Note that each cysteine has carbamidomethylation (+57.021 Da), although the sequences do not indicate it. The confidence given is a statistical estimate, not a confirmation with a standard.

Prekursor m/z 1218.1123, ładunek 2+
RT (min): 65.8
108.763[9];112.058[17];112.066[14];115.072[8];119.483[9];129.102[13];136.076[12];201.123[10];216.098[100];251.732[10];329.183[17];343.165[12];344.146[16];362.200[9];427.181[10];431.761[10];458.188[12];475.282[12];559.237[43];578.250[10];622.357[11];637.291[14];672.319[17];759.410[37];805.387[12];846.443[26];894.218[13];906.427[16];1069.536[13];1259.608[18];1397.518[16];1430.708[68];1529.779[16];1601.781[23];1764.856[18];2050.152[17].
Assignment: TNIDDIYAVGDAIEVSHFITNK
Certainty: near certain
Bonds covered: 11 of 21
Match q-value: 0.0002
Stretches of unproven order: T1-N2, Y7-A8, G10-V15, T20-K22
Peaks accounted for: y1-H2O (129.10) | imm(Y) (136.08) | b2 (216.10) | b3 (329.18) | IDD internal (344.15) | y3 (362.20) | b4-NH3 (427.18) | NIDD internal (458.19) | y4 (475.28) | b5 (559.24) | y5 (622.36) | b6 (672.32) | y6 (759.41) | y7 (846.44) | b8 (906.43) | y13 (1430.71) | y14 (1529.78)

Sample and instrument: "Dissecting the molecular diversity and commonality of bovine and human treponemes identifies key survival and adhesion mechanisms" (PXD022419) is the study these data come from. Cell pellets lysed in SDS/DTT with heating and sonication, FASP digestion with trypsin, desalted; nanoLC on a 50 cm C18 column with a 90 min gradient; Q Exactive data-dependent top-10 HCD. The sample: organism: Treponema pedis; material: cell pellet. enzyme=trypsin. MS/MS acquired on Q Exactive.